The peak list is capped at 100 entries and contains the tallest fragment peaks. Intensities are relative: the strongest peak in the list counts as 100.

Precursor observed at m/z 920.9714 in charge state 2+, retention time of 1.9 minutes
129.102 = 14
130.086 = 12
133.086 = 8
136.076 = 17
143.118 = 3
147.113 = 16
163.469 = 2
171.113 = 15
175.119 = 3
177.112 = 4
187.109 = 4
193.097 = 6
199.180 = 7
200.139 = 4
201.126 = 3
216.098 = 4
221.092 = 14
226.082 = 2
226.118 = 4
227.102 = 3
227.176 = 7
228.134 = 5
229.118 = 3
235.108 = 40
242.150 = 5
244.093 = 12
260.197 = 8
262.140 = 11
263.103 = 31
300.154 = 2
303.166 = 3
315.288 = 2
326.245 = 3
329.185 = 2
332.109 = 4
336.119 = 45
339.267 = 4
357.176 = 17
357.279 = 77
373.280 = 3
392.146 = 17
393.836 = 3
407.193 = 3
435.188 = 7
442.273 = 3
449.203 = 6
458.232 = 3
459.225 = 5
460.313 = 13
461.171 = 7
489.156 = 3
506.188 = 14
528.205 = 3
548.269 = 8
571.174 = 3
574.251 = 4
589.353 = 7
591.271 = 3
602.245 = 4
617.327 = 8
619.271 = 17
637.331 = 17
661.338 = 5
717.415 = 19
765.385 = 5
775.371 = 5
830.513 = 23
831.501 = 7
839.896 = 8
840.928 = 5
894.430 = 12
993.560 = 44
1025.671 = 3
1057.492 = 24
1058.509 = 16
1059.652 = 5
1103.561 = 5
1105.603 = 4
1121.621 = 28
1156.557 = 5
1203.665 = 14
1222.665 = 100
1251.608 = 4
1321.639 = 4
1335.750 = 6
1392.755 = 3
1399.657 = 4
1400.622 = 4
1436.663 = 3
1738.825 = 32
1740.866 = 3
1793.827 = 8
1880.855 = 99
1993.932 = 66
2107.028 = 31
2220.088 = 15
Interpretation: DFENLTQYLQESLLK (almost certain)
Modifications: none
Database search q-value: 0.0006
Precursor neutral mass: 1839.928 Da
Stretches of unproven order: D1-F2, Y8-L9
Assignments: 129.102 y1-H2O; 130.086 y1-NH3; 136.076 Y immonium; 147.113 y1; 235.108 a2; 260.197 y2; 263.103 b2; 357.176 int. ENL; 373.280 y3; 392.146 b3; 460.313 y4; 489.156 b4-NH3; 506.188 b4; 589.353 y5; 602.245 b5-NH3; 619.271 b5; 717.415 y6; 993.560 y8; 1121.621 y9; 1222.665 y10; 1335.750 y11

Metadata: The sample: organism: Helicobacter pylori. Proteolysis: trypsin.